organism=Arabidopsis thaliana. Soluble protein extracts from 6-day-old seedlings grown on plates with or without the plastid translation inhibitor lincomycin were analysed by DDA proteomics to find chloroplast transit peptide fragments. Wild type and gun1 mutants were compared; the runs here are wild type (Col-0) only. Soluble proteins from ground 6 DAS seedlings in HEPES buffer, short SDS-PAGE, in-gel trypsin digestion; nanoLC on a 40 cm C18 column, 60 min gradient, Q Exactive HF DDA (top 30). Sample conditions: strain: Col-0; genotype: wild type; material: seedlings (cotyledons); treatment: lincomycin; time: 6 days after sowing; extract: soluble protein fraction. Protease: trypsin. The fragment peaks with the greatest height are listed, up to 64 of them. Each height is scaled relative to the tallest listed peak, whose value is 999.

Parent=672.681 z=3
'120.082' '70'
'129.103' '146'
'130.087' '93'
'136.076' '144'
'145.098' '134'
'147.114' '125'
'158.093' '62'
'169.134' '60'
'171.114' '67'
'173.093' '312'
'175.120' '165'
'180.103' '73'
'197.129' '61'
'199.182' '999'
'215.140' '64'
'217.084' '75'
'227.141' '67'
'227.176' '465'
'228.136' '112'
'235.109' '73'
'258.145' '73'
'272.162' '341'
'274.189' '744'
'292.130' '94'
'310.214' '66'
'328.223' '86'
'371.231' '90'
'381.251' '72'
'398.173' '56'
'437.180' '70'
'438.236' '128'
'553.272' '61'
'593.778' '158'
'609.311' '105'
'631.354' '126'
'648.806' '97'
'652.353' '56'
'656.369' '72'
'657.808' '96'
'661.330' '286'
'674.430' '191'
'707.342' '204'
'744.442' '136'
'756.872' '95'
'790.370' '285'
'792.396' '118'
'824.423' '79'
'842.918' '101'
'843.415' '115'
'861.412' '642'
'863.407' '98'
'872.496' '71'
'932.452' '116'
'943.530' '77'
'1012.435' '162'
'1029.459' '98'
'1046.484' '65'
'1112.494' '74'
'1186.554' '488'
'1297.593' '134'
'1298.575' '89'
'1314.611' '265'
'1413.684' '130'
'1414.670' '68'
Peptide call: ILTAVVQGM(cam)NAAEGNTDVR
P(correct): 0.30
Neutral mass: 2015.021 Da
Assignments:
y1 +R 175.120
y2 +V 274.189
y6 661.330
y7 +E 790.370
y8 +A 861.412
y9 +A 932.452
y10 +N 1046.484
b2 +IL 227.176
b3 +T 328.223
y1-NH3 158.093
y8-H2O 843.415
y10-NH3 1029.459
b3-H2O 310.214
b4-H2O 381.251
a2 199.182
internal TA-CO 145.098
internal AV 171.114
internal TA 173.093
internal LT-H2O 197.129
internal LT 215.140
internal TD 217.084
internal VQ 228.136
internal TAV 272.162
internal TAVV 371.231